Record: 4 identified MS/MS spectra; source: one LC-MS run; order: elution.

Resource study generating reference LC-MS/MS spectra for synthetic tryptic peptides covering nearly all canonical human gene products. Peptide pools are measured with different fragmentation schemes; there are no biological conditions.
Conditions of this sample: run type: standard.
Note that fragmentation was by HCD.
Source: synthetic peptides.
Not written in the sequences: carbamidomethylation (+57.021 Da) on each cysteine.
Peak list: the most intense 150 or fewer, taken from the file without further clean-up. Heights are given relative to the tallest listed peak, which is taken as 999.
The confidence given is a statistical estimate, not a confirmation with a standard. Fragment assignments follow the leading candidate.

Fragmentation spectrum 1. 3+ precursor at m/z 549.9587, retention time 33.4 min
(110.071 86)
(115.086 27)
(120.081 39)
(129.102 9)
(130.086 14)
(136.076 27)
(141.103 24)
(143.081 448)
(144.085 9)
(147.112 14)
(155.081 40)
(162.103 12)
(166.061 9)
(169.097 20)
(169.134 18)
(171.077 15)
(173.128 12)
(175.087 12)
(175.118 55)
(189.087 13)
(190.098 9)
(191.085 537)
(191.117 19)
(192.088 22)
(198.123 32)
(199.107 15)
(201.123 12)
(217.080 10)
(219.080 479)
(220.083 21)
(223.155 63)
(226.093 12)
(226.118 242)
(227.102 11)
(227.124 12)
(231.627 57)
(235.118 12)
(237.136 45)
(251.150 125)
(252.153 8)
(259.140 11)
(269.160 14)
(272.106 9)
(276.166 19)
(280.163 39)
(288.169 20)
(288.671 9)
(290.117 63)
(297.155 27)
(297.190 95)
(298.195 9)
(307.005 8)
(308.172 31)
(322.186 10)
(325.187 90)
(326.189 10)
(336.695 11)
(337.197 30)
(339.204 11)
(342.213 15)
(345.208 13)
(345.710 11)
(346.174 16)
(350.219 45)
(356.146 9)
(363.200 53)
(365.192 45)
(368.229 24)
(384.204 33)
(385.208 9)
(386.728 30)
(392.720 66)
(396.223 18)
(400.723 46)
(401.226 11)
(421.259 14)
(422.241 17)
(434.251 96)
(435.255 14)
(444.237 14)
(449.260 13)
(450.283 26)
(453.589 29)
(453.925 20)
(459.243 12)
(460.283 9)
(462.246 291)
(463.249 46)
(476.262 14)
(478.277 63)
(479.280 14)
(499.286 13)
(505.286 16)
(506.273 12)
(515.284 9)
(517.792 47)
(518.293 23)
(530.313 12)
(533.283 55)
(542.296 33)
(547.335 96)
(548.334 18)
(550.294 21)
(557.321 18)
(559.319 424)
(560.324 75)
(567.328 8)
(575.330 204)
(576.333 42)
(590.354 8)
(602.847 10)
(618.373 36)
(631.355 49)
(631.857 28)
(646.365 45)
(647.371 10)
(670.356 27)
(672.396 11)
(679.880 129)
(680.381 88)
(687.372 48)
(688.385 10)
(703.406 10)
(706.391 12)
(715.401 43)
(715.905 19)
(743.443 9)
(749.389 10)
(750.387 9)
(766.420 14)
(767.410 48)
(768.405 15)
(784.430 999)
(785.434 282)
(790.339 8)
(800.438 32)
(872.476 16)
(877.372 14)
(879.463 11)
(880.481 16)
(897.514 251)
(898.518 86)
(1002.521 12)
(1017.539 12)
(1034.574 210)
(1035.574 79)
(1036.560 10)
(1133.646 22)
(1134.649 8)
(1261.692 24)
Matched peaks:
mz,ion
175.12,y1
276.17,y2
363.20,y3
559.32,y5
280.16,y5 2+
687.37,y6
784.43,y7
392.72,y7 2+
897.51,y8
449.26,y8 2+
1034.57,y9
517.79,y9 2+
1133.65,y10
567.33,y10 2+
602.85,y11 2+
1261.69,y12
631.36,y12 2+
679.88,y13 2+
453.59,y13 3+
715.40,y14 2+
219.08,b2
290.12,b3
259.14,y2-NH3
346.17,y3-NH3
542.30,y5-NH3
670.36,y6-NH3
766.42,y7-H2O
767.41,y7-NH3
384.20,y7-NH3 2+
880.48,y8-NH3
1017.54,y9-NH3
706.39,y14-H2O 2+
272.11,b3-H2O
191.09,a2
141.10,internal-AP-CO
155.08,internal-PG
169.10,internal-AP
171.08,internal-ST-H2O
189.09,internal-ST
198.12,internal-PQ-CO
223.16,internal-HL-CO
226.12,internal-PQ
237.14,internal-VH
251.15,internal-HL
297.16,internal-APGA
308.17,internal-AVH
325.19,internal-QPV
339.20,internal-LPQ
350.22,internal-VHL
365.19,internal-GAVH
385.21,internal-PVST
422.24,internal-PQPV
462.25,internal-PGAVH
476.26,internal-HLPQ
575.33,internal-PGAVHL
110.07,imm H
192.09,a2 isotope
220.08,b2 isotope
227.12,internal-PQ isotope
252.15,internal-HL isotope
326.19,internal-QPV isotope
453.93,y13 3+ isotope
463.25,internal-PGAVH isotope
518.29,y9 2+ isotope
560.32,y5 isotope
576.33,internal-PGAVHL isotope
631.86,y12 2+ isotope
680.38,y13 2+ isotope
715.91,y14 2+ isotope
785.43,y7 isotope
898.52,y8 isotope
1035.57,y9 isotope
1134.65,y10 isotope
Assignment: SMAPGAVHLPQPVSTR
Confidence in the match: almost certain, 99%
Molecular formula: C71H118N22O21S; Observed mass: 1646.854 Da; Order not shown by the fragments: S1-M2, P12-V13

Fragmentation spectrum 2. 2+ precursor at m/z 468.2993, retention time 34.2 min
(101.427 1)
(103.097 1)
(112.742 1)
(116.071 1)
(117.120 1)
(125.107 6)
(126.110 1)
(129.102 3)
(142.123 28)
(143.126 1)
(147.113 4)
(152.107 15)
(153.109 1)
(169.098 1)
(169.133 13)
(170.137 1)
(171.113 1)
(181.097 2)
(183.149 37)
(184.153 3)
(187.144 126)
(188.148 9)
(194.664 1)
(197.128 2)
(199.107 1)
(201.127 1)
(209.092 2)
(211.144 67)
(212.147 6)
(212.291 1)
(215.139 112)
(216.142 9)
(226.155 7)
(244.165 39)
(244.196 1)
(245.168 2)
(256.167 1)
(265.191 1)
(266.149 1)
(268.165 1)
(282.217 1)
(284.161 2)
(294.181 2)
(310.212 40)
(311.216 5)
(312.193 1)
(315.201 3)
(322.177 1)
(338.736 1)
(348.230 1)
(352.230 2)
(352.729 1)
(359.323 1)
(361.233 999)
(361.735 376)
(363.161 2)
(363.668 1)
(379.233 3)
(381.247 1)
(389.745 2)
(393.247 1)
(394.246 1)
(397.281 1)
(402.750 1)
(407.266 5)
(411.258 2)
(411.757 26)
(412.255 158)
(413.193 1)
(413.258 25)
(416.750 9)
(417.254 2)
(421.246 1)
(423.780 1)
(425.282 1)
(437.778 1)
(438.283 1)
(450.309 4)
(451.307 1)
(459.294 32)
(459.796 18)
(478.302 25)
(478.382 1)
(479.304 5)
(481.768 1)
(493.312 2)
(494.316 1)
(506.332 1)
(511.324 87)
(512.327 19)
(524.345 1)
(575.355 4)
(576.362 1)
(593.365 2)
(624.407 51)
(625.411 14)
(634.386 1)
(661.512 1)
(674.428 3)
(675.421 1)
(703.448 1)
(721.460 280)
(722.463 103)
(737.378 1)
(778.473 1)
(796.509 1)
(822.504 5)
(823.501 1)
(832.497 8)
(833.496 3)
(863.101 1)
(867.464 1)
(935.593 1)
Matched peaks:
mz,ion
147.11,y1
244.17,y2
315.20,y3
412.26,y4
511.32,y5
256.17,y5 2+
624.41,y6
721.46,y7
361.23,y7 2+
822.50,y8
411.76,y8 2+
215.14,b2
312.19,b3
524.35,b5
129.10,y1-H2O
226.16,y2-H2O
394.25,y4-H2O
402.75,y8-H2O 2+
197.13,b2-H2O
294.18,b3-H2O
407.27,b4-H2O
506.33,b5-H2O
674.43,b7-H2O
187.14,a2
459.29,prec-H2O 2+
935.59,prec
169.10,internal-PA
171.11,internal-TP-CO
181.10,internal-TP-H2O
183.15,internal-PL-CO
199.11,internal-TP
211.14,internal-PL
266.15,internal-PAP
268.17,internal-VPA
310.21,internal-PLV
381.25,internal-LVPA
411.26,internal-TPLV
478.30,internal-PLVPA
575.36,internal-PLVPAP
184.15,internal-PL-CO isotope
188.15,a2 isotope
212.15,internal-PL isotope
216.14,b2 isotope
245.17,y2 isotope
311.22,internal-PLV isotope
361.74,y7 2+ isotope
413.26,y4 isotope
459.80,prec-H2O 2+ isotope
479.30,internal-PLVPA isotope
512.33,y5 isotope
576.36,internal-PLVPAP isotope
625.41,y6 isotope
722.46,y7 isotope
823.50,y8 isotope
Assignment: LTPLVPAPK
Confidence in the match: almost certain, 99%
Molecular formula: C45H78N10O11; Observed mass: 934.584 Da; Order not shown by the fragments: none

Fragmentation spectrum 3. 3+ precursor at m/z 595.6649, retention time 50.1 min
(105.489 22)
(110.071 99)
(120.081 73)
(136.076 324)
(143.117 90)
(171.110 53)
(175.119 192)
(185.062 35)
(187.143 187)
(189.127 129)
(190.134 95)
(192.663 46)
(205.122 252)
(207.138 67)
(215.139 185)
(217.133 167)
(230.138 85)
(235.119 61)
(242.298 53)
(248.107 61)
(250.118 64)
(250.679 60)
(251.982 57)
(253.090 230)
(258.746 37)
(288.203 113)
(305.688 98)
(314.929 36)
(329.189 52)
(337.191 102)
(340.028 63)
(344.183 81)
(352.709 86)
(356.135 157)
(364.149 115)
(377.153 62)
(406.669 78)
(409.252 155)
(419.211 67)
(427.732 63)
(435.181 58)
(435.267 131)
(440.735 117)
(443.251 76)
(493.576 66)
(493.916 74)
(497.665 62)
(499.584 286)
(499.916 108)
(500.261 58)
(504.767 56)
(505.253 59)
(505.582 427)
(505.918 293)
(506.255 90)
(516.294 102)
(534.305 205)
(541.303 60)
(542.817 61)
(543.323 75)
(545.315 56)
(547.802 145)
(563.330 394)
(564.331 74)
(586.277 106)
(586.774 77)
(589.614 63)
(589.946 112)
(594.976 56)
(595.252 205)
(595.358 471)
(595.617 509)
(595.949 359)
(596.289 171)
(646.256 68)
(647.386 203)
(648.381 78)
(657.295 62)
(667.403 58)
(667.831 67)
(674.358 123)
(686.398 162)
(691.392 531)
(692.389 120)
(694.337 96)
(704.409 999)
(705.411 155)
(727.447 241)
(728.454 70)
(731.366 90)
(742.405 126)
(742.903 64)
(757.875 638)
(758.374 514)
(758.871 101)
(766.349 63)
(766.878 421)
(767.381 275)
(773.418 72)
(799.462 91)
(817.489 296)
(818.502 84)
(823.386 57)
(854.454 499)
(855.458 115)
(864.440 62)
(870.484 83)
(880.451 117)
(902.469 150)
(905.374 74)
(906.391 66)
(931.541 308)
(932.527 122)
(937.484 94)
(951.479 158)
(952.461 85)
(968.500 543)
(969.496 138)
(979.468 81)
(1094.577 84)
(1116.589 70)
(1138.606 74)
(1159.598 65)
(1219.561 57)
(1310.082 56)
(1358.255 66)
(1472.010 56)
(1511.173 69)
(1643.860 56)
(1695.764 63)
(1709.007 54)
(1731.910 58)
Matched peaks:
mz,ion
175.12,y1
288.20,y2
435.27,y3
563.33,y4
691.39,y5
854.45,y6
427.73,y6 2+
968.50,y7
541.30,y8 2+
1138.61,y9
235.12,b2
534.31,b5
647.39,b6
704.41,b7
352.71,b7 2+
817.49,b8
409.25,b8 2+
931.54,b9
547.80,b10 2+
674.36,y5-NH3
419.21,y6-NH3 2+
951.48,y7-NH3
516.29,b5-H2O
686.40,b7-H2O
110.07,imm H
120.08,imm F
136.08,imm Y
564.33,y4 isotope
692.39,y5 isotope
705.41,b7 isotope
855.46,y6 isotope
969.50,y7 isotope
Assignment: HPLSVLGINYQQFLR
Confidence in the match: almost certain, 99%
Molecular formula: C83H129N23O21; Observed mass: 1783.973 Da; Order not shown by the fragments: H1-P2, L3-V5

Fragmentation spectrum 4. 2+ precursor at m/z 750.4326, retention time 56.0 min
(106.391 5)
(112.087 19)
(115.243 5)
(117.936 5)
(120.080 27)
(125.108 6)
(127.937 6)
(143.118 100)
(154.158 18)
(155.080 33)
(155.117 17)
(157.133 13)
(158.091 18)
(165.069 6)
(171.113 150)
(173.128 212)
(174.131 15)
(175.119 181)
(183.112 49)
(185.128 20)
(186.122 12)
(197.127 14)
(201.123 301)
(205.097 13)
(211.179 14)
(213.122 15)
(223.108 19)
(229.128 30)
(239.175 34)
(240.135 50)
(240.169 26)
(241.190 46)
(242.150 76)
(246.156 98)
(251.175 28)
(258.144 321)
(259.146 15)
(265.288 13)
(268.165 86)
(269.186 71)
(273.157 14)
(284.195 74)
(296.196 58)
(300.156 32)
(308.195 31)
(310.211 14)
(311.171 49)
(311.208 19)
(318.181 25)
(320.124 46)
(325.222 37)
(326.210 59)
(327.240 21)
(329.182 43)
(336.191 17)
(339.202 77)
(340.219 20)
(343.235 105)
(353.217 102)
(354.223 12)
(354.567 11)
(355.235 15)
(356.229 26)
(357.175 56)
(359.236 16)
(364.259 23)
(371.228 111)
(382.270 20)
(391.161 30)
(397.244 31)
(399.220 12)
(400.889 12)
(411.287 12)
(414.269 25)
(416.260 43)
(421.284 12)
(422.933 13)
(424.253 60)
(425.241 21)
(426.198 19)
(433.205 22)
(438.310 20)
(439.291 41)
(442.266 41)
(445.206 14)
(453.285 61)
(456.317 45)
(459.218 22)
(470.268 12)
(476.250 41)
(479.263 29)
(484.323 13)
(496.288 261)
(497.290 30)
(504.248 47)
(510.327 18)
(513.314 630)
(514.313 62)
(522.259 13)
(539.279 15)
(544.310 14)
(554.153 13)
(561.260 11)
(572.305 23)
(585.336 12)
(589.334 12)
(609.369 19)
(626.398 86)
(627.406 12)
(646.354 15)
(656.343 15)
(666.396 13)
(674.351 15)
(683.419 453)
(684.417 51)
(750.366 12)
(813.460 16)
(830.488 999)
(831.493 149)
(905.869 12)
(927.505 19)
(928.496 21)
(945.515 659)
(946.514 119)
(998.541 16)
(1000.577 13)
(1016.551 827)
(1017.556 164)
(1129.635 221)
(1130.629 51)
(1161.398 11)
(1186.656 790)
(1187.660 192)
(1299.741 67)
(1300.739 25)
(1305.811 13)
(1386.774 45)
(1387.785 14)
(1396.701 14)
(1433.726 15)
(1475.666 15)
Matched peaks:
mz,ion
175.12,y1
246.16,y2
359.24,y3
416.26,y4
513.31,y5
626.40,y6
683.42,y7
830.49,y8
945.52,y9
1016.55,y10
1129.64,y11
1186.66,y12
1299.74,y13
1386.77,y14
201.12,b2
371.23,b4
158.09,y1-NH3
229.13,y2-NH3
496.29,y5-NH3
609.37,y6-NH3
666.40,y7-NH3
813.46,y8-NH3
927.51,y9-H2O
928.50,y9-NH3
998.54,y10-H2O
183.11,b2-H2O
296.20,b3-H2O
353.22,b4-H2O
173.13,a2
343.24,a4
143.12,internal-IG-CO
155.08,internal-PG
157.13,internal-LA-CO
171.11,internal-IG
185.13,internal-LA
205.10,internal-FG
240.14,internal-SIG-H2O
242.15,internal-GLA
258.14,internal-SIG
268.17,internal-GLP
284.20,internal-IGL
300.16,internal-LAD
318.18,internal-FGL
320.12,internal-DFG
339.20,internal-PGIA
355.24,internal-IGLA
357.18,internal-GLAD
391.16,internal-ADFG
433.21,internal-DFGL
112.09,imm R-NH3
120.08,imm F
174.13,a2 isotope
259.15,internal-SIG isotope
354.22,b4-H2O isotope
497.29,y5-NH3 isotope
514.31,y5 isotope
627.41,y6 isotope
684.42,y7 isotope
831.49,y8 isotope
946.51,y9 isotope
1017.56,y10 isotope
1130.63,y11 isotope
1187.66,y12 isotope
1300.74,y13 isotope
1387.79,y14 isotope
Assignment: LSIGLADFGLPGIAR
Confidence in the match: almost certain, 99%
Molecular formula: C69H114N18O19; Observed mass: 1498.851 Da; Order not shown by the fragments: none